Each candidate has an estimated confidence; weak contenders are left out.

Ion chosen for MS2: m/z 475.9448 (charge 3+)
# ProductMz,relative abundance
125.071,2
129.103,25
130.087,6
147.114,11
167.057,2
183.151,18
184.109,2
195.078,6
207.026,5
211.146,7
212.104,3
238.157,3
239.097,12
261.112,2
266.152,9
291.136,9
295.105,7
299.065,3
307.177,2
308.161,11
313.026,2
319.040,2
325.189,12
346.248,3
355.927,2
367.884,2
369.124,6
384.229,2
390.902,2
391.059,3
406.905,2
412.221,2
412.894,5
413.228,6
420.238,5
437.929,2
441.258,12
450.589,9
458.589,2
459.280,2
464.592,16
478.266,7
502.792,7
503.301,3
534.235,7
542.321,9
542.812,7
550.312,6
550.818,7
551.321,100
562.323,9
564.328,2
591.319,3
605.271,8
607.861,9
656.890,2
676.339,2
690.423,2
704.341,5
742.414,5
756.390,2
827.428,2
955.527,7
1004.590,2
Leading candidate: NPIPSNLKSEAKK [99%]
Formula: C62H108N18O20
Source protein: SH3 domain-containing YSC84-like protein 1 (SH3YL1, Q96HL8)
Species: Homo sapiens
Neutral mass: 1424.813 Da
Stretches of unproven order: N6-L7, S9-E10, A11-K12
Marked peaks: y1-H2O at 129.103, y1-NH3 at 130.087, y1 at 147.114, PI-CO internal at 183.151, a2 at 184.109, b2-NH3 at 195.078, PI internal at 211.146, b2 at 212.104, b3-H2O at 307.177, b3-NH3 at 308.161, b3 at 325.189, y3 at 346.248, y10 3+ at 367.884, IPSN internal at 412.221, y12 3+ at 437.929, y8 2+ at 459.280, y9 2+ at 502.792, y10-H2O 2+ at 542.321, y10-NH3 2+ at 542.812, y10 2+ at 551.321, y5 at 562.323, y11 2+ at 607.861, y6 at 690.423

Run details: This sample is of Homo sapiens origin. Fragmentation method: HCD.